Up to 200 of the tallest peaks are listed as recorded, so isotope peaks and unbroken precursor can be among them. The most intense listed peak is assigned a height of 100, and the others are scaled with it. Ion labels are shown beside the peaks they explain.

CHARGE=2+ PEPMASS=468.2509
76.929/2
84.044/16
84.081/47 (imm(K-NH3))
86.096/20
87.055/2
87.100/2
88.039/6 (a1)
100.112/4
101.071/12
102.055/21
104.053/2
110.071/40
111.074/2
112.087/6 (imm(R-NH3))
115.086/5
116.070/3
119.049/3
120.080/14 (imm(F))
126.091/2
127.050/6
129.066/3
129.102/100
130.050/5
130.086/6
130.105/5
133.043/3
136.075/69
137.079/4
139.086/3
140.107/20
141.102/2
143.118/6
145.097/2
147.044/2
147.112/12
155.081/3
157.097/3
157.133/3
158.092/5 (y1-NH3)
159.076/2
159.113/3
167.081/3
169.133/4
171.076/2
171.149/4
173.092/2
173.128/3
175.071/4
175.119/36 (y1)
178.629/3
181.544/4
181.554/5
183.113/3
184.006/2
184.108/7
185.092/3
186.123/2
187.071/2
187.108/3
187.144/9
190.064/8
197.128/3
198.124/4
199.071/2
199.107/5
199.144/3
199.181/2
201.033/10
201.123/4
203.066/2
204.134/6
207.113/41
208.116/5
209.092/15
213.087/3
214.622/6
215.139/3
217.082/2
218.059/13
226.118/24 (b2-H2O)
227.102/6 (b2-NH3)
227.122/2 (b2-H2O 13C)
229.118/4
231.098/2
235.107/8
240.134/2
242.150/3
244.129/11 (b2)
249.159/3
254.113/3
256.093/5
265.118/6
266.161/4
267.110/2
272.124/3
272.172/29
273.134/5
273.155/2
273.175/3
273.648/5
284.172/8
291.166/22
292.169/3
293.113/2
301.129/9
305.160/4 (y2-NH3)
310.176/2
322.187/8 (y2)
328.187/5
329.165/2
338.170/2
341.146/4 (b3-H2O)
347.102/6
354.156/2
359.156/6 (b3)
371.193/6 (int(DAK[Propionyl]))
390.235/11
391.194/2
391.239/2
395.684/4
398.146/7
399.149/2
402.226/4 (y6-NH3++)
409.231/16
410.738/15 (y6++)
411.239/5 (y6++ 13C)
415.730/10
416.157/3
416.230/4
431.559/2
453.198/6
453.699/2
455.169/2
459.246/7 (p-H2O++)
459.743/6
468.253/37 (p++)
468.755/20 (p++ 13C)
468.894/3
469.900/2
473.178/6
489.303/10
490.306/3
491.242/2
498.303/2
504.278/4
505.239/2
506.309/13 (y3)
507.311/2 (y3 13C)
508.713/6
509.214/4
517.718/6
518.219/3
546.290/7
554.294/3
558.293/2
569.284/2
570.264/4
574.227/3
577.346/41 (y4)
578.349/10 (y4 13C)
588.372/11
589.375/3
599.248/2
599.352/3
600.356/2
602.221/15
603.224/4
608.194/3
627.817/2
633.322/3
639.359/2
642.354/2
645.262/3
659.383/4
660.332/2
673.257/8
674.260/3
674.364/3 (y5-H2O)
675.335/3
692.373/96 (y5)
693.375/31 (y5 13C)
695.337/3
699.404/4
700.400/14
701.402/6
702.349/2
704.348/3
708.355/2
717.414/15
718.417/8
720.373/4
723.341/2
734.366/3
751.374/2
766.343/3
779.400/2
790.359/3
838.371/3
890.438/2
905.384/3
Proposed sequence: DKDAK[Propionyl]FR
Confidence: highly likely
Modifications: propionylation on K5
Elemental formula: C41H66N12O13
Calculated mass: 934.4872 Da
Protein match: Small ribosomal subunit protein uS15 (RPS13, P62277)
Position in protein: 108-114
Protein's organism: Homo sapiens

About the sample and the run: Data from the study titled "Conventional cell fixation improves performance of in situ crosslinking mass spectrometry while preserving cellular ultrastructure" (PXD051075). Species in the dataset: Escherichia coli and Homo sapiens. Conditions of this sample: strain: A549; material: cells; treatment: 4% formaldehyde fixation; dose: 1 mM labeling reagent; time: 30 min labeling; medium: Ham's F-12K with 10% FBS. The enzyme used for digestion was trypsin. Which instrument and fragmentation? Orbitrap Eclipse and HCD.